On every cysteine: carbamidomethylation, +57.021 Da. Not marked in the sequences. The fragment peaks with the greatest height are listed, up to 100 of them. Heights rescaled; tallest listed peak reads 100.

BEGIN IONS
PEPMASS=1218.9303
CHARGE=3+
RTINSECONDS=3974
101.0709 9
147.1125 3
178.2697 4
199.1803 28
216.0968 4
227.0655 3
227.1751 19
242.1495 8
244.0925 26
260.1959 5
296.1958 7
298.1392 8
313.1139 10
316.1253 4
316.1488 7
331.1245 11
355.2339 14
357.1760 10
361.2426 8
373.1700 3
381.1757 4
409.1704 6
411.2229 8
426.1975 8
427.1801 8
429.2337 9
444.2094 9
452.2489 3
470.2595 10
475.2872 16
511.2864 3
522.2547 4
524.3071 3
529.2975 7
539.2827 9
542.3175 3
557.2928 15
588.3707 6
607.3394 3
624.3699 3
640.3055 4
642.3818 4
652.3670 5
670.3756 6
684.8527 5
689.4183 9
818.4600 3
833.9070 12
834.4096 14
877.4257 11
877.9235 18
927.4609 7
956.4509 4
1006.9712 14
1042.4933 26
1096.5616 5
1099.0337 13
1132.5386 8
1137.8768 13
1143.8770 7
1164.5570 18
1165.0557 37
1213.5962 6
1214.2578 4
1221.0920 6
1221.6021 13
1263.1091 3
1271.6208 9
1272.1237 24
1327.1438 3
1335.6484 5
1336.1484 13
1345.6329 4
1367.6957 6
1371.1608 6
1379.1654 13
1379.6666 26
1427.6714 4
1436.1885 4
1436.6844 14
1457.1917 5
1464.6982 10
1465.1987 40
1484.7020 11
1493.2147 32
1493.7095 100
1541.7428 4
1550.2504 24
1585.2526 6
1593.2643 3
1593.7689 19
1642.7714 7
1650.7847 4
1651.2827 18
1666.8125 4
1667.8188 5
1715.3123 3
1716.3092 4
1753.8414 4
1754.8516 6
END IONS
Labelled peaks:
mz,ion
101.0709,immonium Q
147.1125,y1
199.1803,a2
227.1751,b2
260.1959,y2
298.1392,internal DSL-H2O
313.1139,internal QDS-H2O
316.1253,internal GGNS
316.1488,internal DSL
331.1245,internal QDS
355.2339,b3
357.1760,internal LQD
361.2426,y3
373.1700,internal DSLG
444.2094,internal LQDS
452.2489,b4-H2O
470.2595,b4
475.2872,y4
529.2975,a5
539.2827,b5-H2O
557.2928,b5
588.3707,y5
642.3818,a6
652.3670,b6-H2O
670.3756,b6
689.4183,y6
818.4600,y7
833.9070,y14 2+
834.4096,y14 2+ isotope
877.4257,y15 2+
877.9235,y15 2+ isotope
1006.9712,y17 2+
1042.4933,y18 2+
1096.5616,y9
1099.0337,y19 2+
1164.5570,y20 2+
1165.0557,y20 2+ isotope
1213.5962,b23-H2O 2+
1221.0920,y21 2+
1221.6021,y21 2+ isotope
1263.1091,y22-NH3 2+
1271.6208,y22 2+
1272.1237,y22 2+ isotope
1327.1438,y23-NH3 2+
1335.6484,y23 2+
1336.1484,y23 2+ isotope
1367.6957,y11
1379.1654,y24 2+
1379.6666,y24 2+ isotope
1427.6714,y25-NH3 2+
1436.1885,y25 2+
1436.6844,y25 2+ isotope
1464.6982,y26 2+
1484.7020,y27-NH3 2+
1493.2147,y27 2+
1493.7095,y27 2+ isotope
1593.2643,y29 2+
1650.7847,y30 2+
1666.8125,y14
1667.8188,y14 isotope
1753.8414,y15
1754.8516,b32 2+
Hits:
1. LLQDSLGGNSQTIMIACVSPSDRDFMETLNTLK: very high, 99%
Modifications: only the fixed ones
Formula: C154H256N42O54S3
Monoisotopic mass: 3653.7739 Da
Bonds covered: 26 of 32
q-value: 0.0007
Neutral mass: 3653.769 Da
Residues the ladder does not order: C17-V18, P20-D22, R23-D24, F25-M26

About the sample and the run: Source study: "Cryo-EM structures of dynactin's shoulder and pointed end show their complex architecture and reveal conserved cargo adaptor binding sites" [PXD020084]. Sample organism: Homo sapiens. Sample conditions: run type: fraction series; material: purified dynactin complex from brain; treatment: BS3 crosslinking; dose: 1.5 mM BS3; time: 2 hours crosslinking at 4 °C; extract: peptide size exclusion crosslink enrichment; fraction: SEC fraction 9. The peptides result from digestion with trypsin. Spectra from Orbitrap Fusion Lumos.